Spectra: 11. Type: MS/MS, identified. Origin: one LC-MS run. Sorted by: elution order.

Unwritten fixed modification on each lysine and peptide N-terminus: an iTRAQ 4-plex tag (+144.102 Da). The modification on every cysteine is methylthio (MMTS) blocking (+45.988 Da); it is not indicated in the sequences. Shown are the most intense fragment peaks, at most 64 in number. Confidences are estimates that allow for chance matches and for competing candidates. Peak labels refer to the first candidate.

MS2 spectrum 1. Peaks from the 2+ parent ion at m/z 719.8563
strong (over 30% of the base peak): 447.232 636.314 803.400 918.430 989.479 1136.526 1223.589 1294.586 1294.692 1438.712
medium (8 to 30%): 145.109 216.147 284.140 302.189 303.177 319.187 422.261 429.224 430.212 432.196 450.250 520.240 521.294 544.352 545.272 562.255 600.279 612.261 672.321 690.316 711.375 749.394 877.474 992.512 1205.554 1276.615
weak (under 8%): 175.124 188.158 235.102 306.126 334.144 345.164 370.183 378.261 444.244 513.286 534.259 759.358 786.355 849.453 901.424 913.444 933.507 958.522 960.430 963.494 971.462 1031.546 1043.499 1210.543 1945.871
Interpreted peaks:
145.109,cleaved tag
216.147,b1
303.177,b2
429.224,y4-H2O
430.212,y4-NH3
447.232,y4
450.250,b3
521.294,b4
562.255,y5
636.314,b5
690.316,y6
749.394,b6
803.400,y7
918.430,y8
971.462,y9-H2O
989.479,y9
1136.526,y10
1205.554,y11-H2O
1223.589,y11
1438.712,p
Top candidate: ASFADIQDQSGR (very strong)
Share of listed intensity explained: 60%; Bond coverage: 8 of 11; Neutral mass: 1437.698 Da

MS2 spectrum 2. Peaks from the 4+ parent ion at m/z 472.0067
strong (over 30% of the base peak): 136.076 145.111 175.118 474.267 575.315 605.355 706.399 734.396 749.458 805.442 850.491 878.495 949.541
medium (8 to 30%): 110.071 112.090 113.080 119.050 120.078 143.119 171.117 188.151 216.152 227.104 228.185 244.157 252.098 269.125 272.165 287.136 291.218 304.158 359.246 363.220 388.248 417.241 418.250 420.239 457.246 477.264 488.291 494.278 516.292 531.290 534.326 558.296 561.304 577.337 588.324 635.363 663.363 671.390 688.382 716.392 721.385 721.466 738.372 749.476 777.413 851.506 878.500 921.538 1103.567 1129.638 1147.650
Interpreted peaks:
120.078,Imm-F
136.076,Imm-Y
145.111,cleaved tag
175.118,y1
188.151,a1
287.136,y2-NH3
304.158,y2
363.220,b2
417.241,y3
420.239,b3
457.246,y4-NH3
474.267,y4
477.264,b4
516.292,internal GGKE
558.296,y5-NH3
575.315,y5
738.372,y6
749.458,b5
878.495,b6
921.538,a7
949.541,b7
1129.638,b9-H2O
1147.650,b9
Top candidate: AFGGKEAPTYTGIER (very strong)
Share of listed intensity explained: 51%; Bond coverage: 12 of 14; Neutral mass: 1883.998 Da

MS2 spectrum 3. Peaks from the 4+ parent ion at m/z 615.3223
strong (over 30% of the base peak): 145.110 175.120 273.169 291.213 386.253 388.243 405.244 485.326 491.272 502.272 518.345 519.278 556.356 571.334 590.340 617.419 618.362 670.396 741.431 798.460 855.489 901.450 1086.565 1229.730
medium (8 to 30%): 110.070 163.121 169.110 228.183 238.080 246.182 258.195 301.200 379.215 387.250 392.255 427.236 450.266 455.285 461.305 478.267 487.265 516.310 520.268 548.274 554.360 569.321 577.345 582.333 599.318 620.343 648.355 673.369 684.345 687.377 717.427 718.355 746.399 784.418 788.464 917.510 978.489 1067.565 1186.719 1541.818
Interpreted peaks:
145.110,cleaved tag
175.120,y1
258.195,b1
491.272,a3
519.278,b3
788.464,b6
901.450,y8
917.510,b7
1541.818,y13
Top candidate: IM[Oxidation]NVLGEPVDGKGPVQTEDR (strong)
Share of listed intensity explained: 14%; Bond coverage: 6 of 19; Neutral mass: 2457.260 Da

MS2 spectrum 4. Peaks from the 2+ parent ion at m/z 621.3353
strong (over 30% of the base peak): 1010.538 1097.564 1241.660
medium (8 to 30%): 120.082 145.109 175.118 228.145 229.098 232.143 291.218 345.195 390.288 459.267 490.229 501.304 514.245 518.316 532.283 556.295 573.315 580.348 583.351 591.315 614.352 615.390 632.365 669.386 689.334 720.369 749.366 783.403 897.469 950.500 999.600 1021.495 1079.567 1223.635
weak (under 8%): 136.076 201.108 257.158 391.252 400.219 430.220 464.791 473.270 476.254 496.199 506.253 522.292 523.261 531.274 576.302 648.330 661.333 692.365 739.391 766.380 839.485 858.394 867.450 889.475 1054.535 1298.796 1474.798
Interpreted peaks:
120.082,Imm-F
145.109,cleaved tag
175.118,y1
232.143,b1
257.158,y2-NH3
459.267,b3
556.295,b4-NH3
573.315,b4
720.369,b5
766.380,y6-NH3
783.403,y6
867.450,b6
897.469,y7
950.500,b7-H2O
1010.538,y8
Top candidate: SLNNFFTVR (very strong)
Share of listed intensity explained: 28%; Bond coverage: 7 of 8; Neutral mass: 1240.656 Da

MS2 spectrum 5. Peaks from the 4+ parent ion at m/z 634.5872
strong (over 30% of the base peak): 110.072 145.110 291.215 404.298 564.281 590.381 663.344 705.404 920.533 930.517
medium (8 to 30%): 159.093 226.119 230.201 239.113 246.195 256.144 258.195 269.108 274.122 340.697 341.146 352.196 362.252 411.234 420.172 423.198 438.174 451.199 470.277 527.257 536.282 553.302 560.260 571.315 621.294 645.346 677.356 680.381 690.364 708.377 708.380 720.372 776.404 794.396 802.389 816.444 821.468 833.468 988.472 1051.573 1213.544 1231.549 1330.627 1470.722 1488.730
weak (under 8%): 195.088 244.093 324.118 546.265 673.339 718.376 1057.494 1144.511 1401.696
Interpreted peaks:
110.072,Imm-H
145.110,cleaved tag
159.093,Imm-W
195.088,internal HG
226.119,internal PQ
230.201,a1
239.113,internal TH
244.093,internal QD
258.195,b1
269.108,internal MH
291.215,y1
341.146,internal PQD
352.196,internal THL
404.298,y2
411.234,b6++
470.277,b3
553.302,b4-H2O
564.281,internal PDTHL
571.315,b4
590.381,y3
663.344,internal PDTHLV
680.381,a5
690.364,b5-H2O
705.404,y4
708.380,b5
794.396,b14-H2O++
816.444,y5-NH3
821.468,b6
833.468,y5
920.533,b7
930.517,y6
1051.573,b8
1401.696,b12-H2O
1488.730,b13-H2O
Top candidate: IPDTHLVMHGSSSVPQDWLK (very strong)
Share of listed intensity explained: 72%; Bond coverage: 13 of 19; Neutral mass: 2534.320 Da

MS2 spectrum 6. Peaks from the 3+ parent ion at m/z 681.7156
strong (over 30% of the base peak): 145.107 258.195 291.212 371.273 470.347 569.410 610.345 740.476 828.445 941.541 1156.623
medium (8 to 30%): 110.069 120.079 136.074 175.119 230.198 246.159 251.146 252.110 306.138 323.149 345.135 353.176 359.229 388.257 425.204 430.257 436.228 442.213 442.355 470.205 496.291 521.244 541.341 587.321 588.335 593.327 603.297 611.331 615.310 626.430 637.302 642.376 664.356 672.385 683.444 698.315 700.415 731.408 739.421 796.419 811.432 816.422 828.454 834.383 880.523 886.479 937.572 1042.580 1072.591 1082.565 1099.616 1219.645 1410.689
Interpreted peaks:
110.069,Imm-H
120.079,Imm-F
175.119,y1
230.198,a1
246.159,y2
252.110,internal NH
258.195,b1
323.149,internal ANH
371.273,b2
436.228,internal ANHL
442.355,a3
470.347,b3
496.291,y4
569.410,b4
593.327,y5-NH3
610.345,y5
626.430,b5
664.356,y6-NH3
683.444,b6
740.476,b7
811.432,y7-NH3
828.445,y7
941.541,y8
1042.580,y9
1082.565,y10-NH3
1099.616,y10
1156.623,y11
Top candidate: ILVVGGGM[Oxidation]GGTIFANHLAR (very strong)
Share of listed intensity explained: 62%; Bond coverage: 16 of 18; Neutral mass: 2042.125 Da

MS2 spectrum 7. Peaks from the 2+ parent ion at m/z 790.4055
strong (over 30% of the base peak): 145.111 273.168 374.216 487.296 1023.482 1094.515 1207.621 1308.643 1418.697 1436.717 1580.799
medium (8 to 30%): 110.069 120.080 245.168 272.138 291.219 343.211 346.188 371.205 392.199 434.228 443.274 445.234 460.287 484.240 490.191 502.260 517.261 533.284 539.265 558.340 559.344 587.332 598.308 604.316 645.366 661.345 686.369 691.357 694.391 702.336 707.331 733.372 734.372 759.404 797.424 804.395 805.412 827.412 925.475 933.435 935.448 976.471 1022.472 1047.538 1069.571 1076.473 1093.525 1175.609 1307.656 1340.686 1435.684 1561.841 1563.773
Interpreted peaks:
145.111,cleaved tag
245.168,a1
273.168,b1
374.216,b2
487.296,b3
533.284,y5
558.340,b4
604.316,y6
645.366,b5
733.372,y7
804.395,y8
935.448,y9
976.471,b8
1022.472,y10
1047.538,b9
1076.473,y11-NH3
1093.525,y11
1307.656,y13
Top candidate: QTIASMAEAVMAGR (very strong)
Share of listed intensity explained: 29%; Bond coverage: 9 of 13; Neutral mass: 1578.796 Da

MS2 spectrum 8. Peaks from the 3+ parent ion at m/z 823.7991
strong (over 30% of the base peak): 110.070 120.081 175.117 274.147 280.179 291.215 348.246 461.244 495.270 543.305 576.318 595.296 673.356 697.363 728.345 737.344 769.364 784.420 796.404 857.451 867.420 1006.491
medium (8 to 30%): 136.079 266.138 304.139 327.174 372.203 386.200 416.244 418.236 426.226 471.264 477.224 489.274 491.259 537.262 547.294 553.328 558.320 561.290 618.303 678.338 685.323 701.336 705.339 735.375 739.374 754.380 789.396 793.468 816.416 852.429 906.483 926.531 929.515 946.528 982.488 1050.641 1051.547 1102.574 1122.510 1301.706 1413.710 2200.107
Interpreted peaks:
120.081,Imm-F
136.079,Imm-Y
291.215,y1
418.236,b3
471.264,b4-H2O
489.274,b4
576.318,b5
739.374,b6
796.404,b7
867.420,b8
1050.641,y8
Top candidate: SVSASYGAPPSATVGSLEFLLK (strong)
Share of listed intensity explained: 21%; Bond coverage: 8 of 21; Neutral mass: 2468.375 Da

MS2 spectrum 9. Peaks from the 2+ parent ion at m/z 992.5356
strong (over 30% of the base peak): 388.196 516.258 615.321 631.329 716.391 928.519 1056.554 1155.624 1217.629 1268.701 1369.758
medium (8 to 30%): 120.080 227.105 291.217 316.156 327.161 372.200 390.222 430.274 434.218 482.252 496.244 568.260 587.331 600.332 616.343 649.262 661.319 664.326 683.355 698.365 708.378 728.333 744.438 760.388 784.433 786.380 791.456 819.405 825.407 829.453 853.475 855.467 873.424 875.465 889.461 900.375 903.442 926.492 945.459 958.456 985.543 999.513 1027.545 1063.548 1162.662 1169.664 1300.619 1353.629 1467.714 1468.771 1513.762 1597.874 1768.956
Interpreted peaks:
120.080,Imm-F
388.196,b3
516.258,b4
587.331,a5
615.321,b5
698.365,b6-H2O
829.453,b7
928.519,b8
985.543,b9
999.513,y9
1056.554,y10
1155.624,y11
1268.701,y12
1369.758,y13
1768.956,y17
Top candidate: AGDQVTLVGFGSFLVSSR (strong)
Share of listed intensity explained: 42%; Bond coverage: 8 of 17; Neutral mass: 1983.057 Da

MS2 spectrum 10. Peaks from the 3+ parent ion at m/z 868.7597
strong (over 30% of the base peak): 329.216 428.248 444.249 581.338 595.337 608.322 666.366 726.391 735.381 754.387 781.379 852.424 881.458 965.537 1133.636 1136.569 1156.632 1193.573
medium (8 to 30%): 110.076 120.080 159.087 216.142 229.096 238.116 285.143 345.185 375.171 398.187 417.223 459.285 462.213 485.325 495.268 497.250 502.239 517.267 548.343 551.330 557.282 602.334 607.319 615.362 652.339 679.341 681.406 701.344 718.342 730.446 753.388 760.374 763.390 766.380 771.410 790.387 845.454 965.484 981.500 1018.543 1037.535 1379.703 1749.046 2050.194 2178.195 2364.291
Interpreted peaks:
120.080,Imm-F
216.142,b1
345.185,y3-H2O
444.249,b3
607.319,b4
652.339,y6
726.391,a5
754.387,b5
781.379,y7
852.424,y8
1136.569,y11
1193.573,y12
Top candidate: ALDYFDPASTWGGNLAEAFASTR (strong)
Share of listed intensity explained: 30%; Bond coverage: 9 of 22; Neutral mass: 2603.257 Da

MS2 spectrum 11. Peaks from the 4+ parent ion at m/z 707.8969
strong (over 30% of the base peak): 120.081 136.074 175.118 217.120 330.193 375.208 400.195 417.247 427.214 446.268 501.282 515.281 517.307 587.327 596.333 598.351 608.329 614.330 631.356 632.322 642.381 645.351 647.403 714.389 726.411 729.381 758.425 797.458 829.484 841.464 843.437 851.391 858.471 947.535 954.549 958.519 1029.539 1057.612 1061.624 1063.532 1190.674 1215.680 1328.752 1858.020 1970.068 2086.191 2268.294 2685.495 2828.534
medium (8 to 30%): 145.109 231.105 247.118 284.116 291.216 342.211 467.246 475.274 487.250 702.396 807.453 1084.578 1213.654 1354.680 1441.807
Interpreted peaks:
120.081,Imm-F
145.109,cleaved tag
175.118,y1
417.247,y3
446.268,a3
598.351,y10-H2O++
645.351,y5
807.453,y14++
829.484,y7
841.464,b6-NH3
858.471,b6
954.549,b7-NH3
958.519,y8
1215.680,b9
1328.752,b10
1858.020,y16
Top candidate: TEVIRDIPFLATDRVEALLDIER (strong)
Share of listed intensity explained: 32%; Bond coverage: 9 of 22; Neutral mass: 2827.558 Da

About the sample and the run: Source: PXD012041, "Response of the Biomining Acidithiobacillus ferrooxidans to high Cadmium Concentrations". Source species: Acidithiobacillus ferrooxidans ATCC 53993. The study asks how the biomining acidophile Acidithiobacillus ferrooxidans ATCC 53993 copes with high cadmium concentrations. Cells grown without cadmium, cells adapted to 100 mM CdSO4 and cells given a 60 min shock in 75 mM CdSO4 were compared by iTRAQ 4-plex quantitative proteomics. The three labelled samples were pooled into one mix, which was injected three times as technical replicates. Cells washed, sonicated; proteins precipitated, reduced (TCEP), alkylated (MMTS), trypsin-digested, iTRAQ 4-plex labelled (114 control, 115 adapted 100 mM CdSO4, 116 75 mM CdSO4 shock), pooled; nanoLC C18 250 min gradient, TripleTOF 5600 IDA. Recorded for this sample: strain: ATCC 53993; material: cells; itraq mix: control (114), adapted to 100 mM CdSO4 (115), 60 min shock in 75 mM CdSO4 (116). Digestion was done with trypsin. Measured on TripleTOF 5600.